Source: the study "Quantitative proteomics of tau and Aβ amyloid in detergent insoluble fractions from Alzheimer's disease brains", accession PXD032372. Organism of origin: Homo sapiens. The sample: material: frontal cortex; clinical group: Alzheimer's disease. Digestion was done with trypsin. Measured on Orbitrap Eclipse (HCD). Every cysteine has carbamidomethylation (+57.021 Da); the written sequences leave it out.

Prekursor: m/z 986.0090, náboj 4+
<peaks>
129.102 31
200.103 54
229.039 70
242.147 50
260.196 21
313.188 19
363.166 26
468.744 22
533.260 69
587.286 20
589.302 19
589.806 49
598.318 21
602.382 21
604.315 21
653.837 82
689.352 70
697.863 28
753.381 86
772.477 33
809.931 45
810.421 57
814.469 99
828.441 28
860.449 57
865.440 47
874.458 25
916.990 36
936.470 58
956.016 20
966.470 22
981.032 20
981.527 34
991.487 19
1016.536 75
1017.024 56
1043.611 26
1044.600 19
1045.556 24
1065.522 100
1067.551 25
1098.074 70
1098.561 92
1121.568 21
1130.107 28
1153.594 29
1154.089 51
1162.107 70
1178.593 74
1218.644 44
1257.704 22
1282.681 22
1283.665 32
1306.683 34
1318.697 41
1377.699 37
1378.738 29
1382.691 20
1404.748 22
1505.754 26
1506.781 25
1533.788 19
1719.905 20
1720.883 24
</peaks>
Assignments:
mz,ion
129.102,y1-H2O
200.103,int. QA
260.196,y2
313.188,int. LQA
363.166,int. QYA
468.744,b8++
533.260,b9++
589.806,b10++
602.382,y6
653.837,b11++
689.352,b12++
753.381,b13++
809.931,b14++
814.469,y8
860.449,y16++
865.440,b7
916.990,y17++
936.470,b8
981.032,y18++
981.527,p-H2O++++
1016.536,y19++
1043.611,y10
1065.522,b9
1098.074,y20++
1153.594,y21-NH3++
1154.089,y21-NH3++ M+1
1162.107,y21++
1178.593,b10
1218.644,y22++
1257.704,y12
1282.681,y23++
1306.683,b11
1377.699,b12
1404.748,y13
1505.754,b13
1533.788,y14
1719.905,y16
Leading candidate: KVHEEEIAELQAQIQYAQISVEM[Oxidation]DVTKPDLSAALK
Assignment confidence: high, 99%
PTMs: oxidation on M23 | Backbone bonds with an ion: 20 of 34 | From protein: Neurofilament light polypeptide (NEFL, P07196) | Residues: 225-259 | Measured neutral mass: 3940.007 Da